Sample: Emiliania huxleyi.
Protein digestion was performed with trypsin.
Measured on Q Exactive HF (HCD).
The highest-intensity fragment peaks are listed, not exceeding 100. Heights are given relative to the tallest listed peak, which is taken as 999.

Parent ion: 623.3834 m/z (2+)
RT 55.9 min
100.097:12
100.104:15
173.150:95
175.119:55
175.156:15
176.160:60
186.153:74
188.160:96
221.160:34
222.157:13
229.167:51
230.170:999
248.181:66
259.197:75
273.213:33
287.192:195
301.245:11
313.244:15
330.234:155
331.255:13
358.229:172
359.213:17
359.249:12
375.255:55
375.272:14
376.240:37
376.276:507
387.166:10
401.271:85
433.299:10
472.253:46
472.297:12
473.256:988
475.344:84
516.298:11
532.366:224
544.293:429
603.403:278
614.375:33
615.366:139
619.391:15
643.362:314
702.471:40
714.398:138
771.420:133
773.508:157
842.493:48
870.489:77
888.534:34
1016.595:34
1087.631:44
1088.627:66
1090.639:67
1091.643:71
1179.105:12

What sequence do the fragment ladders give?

A precursor at m/z 623.3834 with charge 2+ means a neutral mass of 1244.752 Da.

y ladder from the C-terminus, baseline water + proton = 19.018:
y1 376.276: +357.258 = K(+229.16)
y2 475.344: +99.068 = V
y3 532.366: +57.022 = G
y4 603.403: +71.037 = A
y5 702.471: +99.068 = V
y6 773.508: +71.037 = A
y7 888.534: +115.026 = D
How far from the last y ion to MH+? 357.23 = a gap that could be Q, or A + G, after taking off the terminal +229.16

With a proton (1.007) as the starting point, the b ladder from the N-terminus reads:
b1 287.192: +286.185 = G with the terminal +229.16
b2 358.229: +71.037 = A
b3 473.256: +115.027 = D
b4 544.293: +71.037 = A
b5 643.362: +99.069 = V
b6 714.398: +71.036 = A
b7 771.420: +57.022 = G
b8 870.489: +99.069 = V
Delta mass, final b ion to full peptide (MH+ minus water): 357.26 = K(+229.16)

matched_peptide = (+229.16)-GADAVAGVK(+229.16); calculated_mass = 1244.749 Da.

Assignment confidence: very strong, 99%
Fragment ions: 230.17 is cleaved tag | 473.26 is b3 | 376.28 is y1 | 544.29 is b4 | 643.36 is b5 | 603.40 is y4 | 532.37 is y3 | 287.19 is b1 | 358.23 is b2 | 773.51 is y6 | 330.23 is a2 | 615.37 is a5 | 714.40 is b6 | 771.42 is b7 | 475.34 is y2 | 870.49 is b8 | 259.20 is a1 | 842.49 is a8 | 702.47 is y5 | 888.53 is y7 | 614.38 is precursor-H2O^2 | 359.25 is y1-NH3 | 516.30 is a4